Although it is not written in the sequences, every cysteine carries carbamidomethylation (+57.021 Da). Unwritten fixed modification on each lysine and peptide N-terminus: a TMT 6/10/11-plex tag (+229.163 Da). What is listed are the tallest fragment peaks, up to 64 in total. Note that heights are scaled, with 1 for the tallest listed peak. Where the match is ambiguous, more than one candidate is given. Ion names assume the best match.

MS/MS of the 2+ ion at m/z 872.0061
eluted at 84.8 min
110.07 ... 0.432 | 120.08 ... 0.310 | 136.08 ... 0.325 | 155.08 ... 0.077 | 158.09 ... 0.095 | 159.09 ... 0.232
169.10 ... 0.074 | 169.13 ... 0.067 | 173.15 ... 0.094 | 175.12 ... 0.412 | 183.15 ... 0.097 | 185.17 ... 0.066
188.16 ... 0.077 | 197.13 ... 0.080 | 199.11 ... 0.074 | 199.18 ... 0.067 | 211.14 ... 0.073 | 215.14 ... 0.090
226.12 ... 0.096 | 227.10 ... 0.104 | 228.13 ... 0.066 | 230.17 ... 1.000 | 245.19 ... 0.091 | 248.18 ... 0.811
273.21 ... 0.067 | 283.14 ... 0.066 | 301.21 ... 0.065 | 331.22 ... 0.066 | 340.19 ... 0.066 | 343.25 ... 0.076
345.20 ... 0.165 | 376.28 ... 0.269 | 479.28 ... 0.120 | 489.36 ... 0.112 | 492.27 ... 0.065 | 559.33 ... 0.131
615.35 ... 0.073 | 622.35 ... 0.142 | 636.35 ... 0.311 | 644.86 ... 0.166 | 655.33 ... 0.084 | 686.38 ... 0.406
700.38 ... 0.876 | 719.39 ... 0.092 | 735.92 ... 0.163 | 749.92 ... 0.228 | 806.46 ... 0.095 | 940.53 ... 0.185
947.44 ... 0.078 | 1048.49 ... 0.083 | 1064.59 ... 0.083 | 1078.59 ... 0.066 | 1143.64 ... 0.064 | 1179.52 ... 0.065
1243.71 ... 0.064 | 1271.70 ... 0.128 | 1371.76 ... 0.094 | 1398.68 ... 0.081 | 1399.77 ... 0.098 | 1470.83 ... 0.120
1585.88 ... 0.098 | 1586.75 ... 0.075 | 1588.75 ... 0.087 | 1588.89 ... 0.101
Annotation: tag ion (230.17); b9(2+) (700.38); b8(2+) (636.35); imm. W (159.09); b10(2+) (749.92); b6-NH3 (940.53); b3 (559.33); b8 (1271.70); b6(2+) (479.28); b11(2+) (806.46); y2 (245.19); b1 (331.22); a8 (1243.71); b7 (1143.64)
Sequences that fit:
1) TLDRLEWQQVLI, 0.99
Calculated mass: 1741.9930 Da
From protein: Threonine synthase (Synpcc7942_1782, Q31MA7)
Location: 419-430
Protein's organism: Synechococcus elongatus
Precursor neutral mass: 1741.998 Da

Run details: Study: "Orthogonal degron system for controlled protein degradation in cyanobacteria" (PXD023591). Sample source (organism): Synechococcus elongatus PCC 7942 = FACHB-805. Sample details: strain: PCC 7942; method: TMT labelling, nanoLC-MS/MS Q Exactive HF-X, HCD DDA; mixed conditions: uninduced, 2 h induced, 4 h induced degron system (3 replicates each). Cleavage enzyme: trypsin.